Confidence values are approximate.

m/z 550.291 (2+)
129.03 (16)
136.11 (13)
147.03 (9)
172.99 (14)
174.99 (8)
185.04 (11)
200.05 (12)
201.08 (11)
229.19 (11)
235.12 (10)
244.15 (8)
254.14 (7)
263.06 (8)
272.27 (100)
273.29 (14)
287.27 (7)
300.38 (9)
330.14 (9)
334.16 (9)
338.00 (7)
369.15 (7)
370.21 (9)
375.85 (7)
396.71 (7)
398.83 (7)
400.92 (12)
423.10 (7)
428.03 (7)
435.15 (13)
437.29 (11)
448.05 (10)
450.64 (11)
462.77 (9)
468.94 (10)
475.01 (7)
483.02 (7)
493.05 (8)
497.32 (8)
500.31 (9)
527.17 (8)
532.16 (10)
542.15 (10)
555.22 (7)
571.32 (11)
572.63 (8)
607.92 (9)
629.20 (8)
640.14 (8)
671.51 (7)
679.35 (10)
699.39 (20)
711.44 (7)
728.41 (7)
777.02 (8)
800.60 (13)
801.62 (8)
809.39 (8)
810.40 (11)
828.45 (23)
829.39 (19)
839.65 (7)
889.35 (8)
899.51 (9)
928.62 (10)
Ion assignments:
mz,ion
172.99,b2
174.99,y1
244.15,a3
272.27,y2 or b3
369.15,y3-H2O
370.21,y3-NH3
500.31,y4
571.32,y5
699.39,y6
810.40,b8-H2O or y7-H2O
828.45,y7 or b8
Candidate: ATVEQALDPR 99%
PTMs: none
Calculated mass: 1098.5669 Da
Share of listed intensity explained: 31%
Bond coverage: 5 of 9
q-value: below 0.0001
Precursor neutral mass: 1098.567 Da

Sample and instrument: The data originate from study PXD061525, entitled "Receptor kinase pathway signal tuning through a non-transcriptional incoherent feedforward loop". Organism: Arabidopsis thaliana. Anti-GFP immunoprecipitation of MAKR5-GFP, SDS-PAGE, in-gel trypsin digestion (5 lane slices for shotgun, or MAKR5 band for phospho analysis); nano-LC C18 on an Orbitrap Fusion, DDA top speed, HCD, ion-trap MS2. Sample details: treatment: CLE45 peptide; material: roots; dose: 20 nM; time: 3 h treatment; extract: anti-GFP immunoprecipitate, gel lane 15-250 kDa. The digestion used trypsin. Data were collected on Orbitrap Fusion. Low-resolution MS/MS; allow 0.5 m/z on fragment masses.